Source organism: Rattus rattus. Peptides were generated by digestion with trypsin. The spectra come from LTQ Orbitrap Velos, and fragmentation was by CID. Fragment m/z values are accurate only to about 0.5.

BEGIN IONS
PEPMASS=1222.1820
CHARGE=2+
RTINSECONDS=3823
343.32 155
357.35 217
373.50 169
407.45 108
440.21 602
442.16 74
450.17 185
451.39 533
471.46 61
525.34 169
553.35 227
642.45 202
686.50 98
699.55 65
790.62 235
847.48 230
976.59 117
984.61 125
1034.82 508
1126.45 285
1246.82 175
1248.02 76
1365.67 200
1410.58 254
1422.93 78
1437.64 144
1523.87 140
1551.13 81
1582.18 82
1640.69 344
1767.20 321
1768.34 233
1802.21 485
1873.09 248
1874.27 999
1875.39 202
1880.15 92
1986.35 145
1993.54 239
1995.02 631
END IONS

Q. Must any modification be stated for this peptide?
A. Yes. The peptide carries the following: acetylation on the N-terminus and an iTRAQ 8-plex tag on K19.

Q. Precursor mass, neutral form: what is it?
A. Using (m/z − 1.00728) × 2, the mass is 2442.349 Da.

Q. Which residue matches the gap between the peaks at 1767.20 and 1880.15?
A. The gap comes to 112.95. The residue that fits is leucine or isoleucine (L/I), residue mass 113.08.

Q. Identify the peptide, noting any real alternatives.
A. [+42.0106]-ASVGTLAFDEYGRPFLIIK[+304.2054] [almost certain]

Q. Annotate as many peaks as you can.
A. 440.21 b(5)-H2O; 451.39 y(1); 1034.82 y(6); 1802.21 y(12); 1767.20 b(16); 1873.09 y(13); 790.62 y(4); 1768.34 b(16) M+1; 553.35 b(6)-H2O; 357.35 b(4); 642.45 b(7); 1986.35 y(14); 984.61 y(14)-H2O++; 1880.15 b(17)

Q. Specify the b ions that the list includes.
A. b4, b7, b16 and b17.